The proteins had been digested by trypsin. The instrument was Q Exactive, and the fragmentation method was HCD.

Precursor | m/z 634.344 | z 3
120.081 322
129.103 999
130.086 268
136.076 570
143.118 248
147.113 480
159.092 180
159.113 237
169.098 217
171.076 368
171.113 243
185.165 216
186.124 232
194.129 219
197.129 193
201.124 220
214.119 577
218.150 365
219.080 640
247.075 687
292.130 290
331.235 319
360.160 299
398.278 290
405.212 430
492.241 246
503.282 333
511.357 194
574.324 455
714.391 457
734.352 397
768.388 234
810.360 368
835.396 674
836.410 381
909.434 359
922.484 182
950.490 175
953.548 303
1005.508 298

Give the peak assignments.
147.11,y1 +K
218.15,y2 +A
331.24,y3 +L
503.28,y5 +GD
574.32,y6 +A
734.35,y7 +C[Carbamidomethyl]
835.40,y8 +T
1005.51,y10 +GL
398.28,b4
511.36,b5 +I
953.55,b11
129.10,y1-H2O
130.09,y1-NH3
201.12,y2-NH3

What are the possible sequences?
KVAVIGSGPSGLTC[Carbamidomethyl]AGDLAK - 99%

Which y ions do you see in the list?
y1, y2, y3, y5, y6, y7, y8 and y10.

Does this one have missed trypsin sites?
1 (after K1).